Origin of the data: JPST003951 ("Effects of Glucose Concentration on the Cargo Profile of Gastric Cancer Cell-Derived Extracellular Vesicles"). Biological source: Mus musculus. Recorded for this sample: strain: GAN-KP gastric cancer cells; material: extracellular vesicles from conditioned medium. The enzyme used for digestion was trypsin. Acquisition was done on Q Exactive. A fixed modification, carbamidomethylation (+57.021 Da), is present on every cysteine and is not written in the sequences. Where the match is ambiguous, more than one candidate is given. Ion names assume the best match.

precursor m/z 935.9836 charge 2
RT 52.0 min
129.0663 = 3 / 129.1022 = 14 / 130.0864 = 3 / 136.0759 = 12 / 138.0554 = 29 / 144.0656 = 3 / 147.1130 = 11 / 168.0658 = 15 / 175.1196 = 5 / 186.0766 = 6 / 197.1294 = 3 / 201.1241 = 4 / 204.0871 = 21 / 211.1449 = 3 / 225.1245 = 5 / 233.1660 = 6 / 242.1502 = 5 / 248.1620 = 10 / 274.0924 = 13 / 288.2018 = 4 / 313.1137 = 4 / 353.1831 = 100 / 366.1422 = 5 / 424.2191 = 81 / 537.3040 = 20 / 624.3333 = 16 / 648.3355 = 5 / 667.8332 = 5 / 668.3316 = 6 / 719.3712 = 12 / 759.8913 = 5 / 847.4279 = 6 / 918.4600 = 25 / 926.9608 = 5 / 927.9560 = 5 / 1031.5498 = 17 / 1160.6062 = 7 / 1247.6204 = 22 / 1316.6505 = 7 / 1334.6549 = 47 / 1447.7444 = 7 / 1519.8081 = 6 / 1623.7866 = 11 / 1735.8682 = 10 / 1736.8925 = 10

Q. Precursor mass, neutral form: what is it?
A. 1869.953 Da, calculated as (m/z − 1.00728) × 2.

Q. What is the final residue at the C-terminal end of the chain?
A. Residue: lysine (K).

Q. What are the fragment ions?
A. 353.1831: b3+, 424.2191: b4+, 1334.6549: y12+, 918.4600: y8+, 1247.6204: y11+, 537.3040: b5+, 1031.5498: y9+, 624.3333: b6+, 129.1022: y1-H2O+, 719.3712: y6+, 1623.7866: b15+, 147.1130: y1+, 248.1620: y2+, 1447.7444: y13+, 1316.6505: y12-H2O+, 1160.6062: y10+, 668.3316: y12++ M+1, 847.4279: y7+, 759.8913: y14++, 648.3355: y5+, 225.1245: b2+, 667.8332: y12++, 242.1502: internal LQ, 201.1241: internal LS, 197.1294: a2+, 130.0864: y1-NH3+

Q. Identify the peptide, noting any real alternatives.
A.
- (-17.03)-QLQALSSELAQARDETK - 99%

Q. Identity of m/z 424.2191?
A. m/z 424.2191: b4+, the first 4 residues (QLQA), charge 1+.

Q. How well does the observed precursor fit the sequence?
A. The calculated m/z comes out at 935.9789, for an error of +5.0 ppm.

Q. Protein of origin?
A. Radixin (Rdx, P26043), residues 527 to 543.

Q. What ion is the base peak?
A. m/z 353.1831 represents b3+, namely the first 3 residues (QLQ), charge 1+.